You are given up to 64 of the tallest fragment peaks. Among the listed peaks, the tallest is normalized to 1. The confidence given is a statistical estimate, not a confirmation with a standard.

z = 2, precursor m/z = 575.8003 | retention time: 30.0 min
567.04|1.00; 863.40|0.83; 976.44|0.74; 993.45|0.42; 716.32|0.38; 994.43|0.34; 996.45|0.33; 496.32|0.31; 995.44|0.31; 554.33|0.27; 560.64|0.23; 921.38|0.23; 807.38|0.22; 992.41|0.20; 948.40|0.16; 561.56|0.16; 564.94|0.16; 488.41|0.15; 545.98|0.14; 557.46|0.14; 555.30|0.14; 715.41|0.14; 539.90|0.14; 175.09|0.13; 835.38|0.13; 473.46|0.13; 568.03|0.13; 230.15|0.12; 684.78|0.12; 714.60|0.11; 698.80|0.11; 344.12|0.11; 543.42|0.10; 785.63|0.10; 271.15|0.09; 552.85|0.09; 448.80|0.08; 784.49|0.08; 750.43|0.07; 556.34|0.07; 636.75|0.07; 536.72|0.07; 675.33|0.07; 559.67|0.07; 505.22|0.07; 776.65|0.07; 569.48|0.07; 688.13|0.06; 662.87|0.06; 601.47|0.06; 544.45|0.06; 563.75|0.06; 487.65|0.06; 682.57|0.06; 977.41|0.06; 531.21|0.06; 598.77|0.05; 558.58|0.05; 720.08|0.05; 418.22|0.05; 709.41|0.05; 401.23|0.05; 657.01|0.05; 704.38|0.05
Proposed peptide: (tmt)-NGSC(nem)FLR, probability 99%
Modified residues: a TMT 6/10/11-plex tag on the N-terminus and N-ethylmaleimide on C4 | Formula: C47[13C]4H80N13[15N]O14S | Theoretical neutral mass: 1149.5804 Da | Mass error: +4.9 ppm | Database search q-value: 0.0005 | Source protein: Probable phospholipid-transporting ATPase IIA (Atp9a, O70228) | Taxon: Mus musculus | Precursor neutral mass: 1149.586 Da | Residues whose order the peaks leave open: S3-C4
Explained peaks: 567.04 is precursor-H2O^2, 863.40 is b5, 976.44 is b6, 716.32 is b4, 807.38 is y6, 175.09 is y1, 835.38 is a5, 344.12 is b1, 271.15 is y2-NH3, 750.43 is y5, 977.41 is b6 M+1, 418.22 is y3-NH3, 401.23 is b2

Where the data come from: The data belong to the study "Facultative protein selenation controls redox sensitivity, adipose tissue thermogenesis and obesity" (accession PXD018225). Sample origin: Mus musculus. Proteolytic enzyme: trypsin. Instrument and fragmentation method: LTQ Orbitrap Velos, CID. The fragment scans are low resolution (about ±0.5 m/z).